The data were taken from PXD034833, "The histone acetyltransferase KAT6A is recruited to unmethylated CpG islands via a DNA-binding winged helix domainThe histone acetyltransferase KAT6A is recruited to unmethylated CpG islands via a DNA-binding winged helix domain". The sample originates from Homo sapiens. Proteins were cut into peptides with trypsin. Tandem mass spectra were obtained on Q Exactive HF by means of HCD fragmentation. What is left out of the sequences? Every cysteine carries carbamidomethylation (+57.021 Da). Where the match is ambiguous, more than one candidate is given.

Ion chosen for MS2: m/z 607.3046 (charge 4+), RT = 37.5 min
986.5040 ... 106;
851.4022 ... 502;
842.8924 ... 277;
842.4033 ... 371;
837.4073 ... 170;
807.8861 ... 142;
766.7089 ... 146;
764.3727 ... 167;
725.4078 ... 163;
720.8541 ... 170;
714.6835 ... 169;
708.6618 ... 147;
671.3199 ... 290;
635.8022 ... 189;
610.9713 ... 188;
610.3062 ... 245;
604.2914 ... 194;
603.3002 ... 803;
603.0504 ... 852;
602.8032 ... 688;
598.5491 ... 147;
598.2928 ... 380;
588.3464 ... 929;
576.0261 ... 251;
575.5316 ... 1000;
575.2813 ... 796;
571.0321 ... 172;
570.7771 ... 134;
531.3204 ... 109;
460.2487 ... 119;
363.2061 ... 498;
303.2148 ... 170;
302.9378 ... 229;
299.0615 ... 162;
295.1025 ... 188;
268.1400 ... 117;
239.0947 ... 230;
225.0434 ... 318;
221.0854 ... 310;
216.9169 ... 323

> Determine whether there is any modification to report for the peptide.
None.

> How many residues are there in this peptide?
The peptide has 21 residues.

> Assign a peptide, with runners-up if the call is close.
1. QRPSEERICNAVSSSHGLDRK, almost certain, 99%

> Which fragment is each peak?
[(303.2148, "y2 +RK"), (531.3204, "y4 +LD"), (588.3464, "y5 +G"), (725.4078, "y6 +H"), (363.2061, "y6 2+"), (986.5040, "y9 +SSS"), (610.3062, "y16 3+"), (714.6835, "y19 3+ +PSE"), (766.7089, "y20 3+ +R"), (598.2928, "b5"), (635.8022, "b10 2+"), (671.3199, "b11 2+ +A"), (720.8541, "b12 2+ +V"), (764.3727, "b13 2+ +S"), (807.8861, "b14 2+ +S"), (851.4022, "b15 2+ +S"), (708.6618, "b19 3+"), (268.1400, "b2-NH3"), (842.4033, "b15-H2O 2+"), (842.8924, "b15-NH3 2+"), (602.8032, "parent-H2O 4+"), (603.0504, "parent-NH3 4+"), (603.3002, "parent-NH3 4+ isotope")]

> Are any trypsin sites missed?
2: after R7 and R20.

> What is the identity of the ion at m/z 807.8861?
At m/z 807.8861: b14 2+, corresponding to the first 14 residues (QRPSEERICNAVSS), charge 2+.

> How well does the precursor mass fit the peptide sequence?
The theoretical value, m/z 607.3043, yields a relative error of +0.5 ppm.

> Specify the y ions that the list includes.
y2, y4, y5, y6, y9, y16, y19 and y20.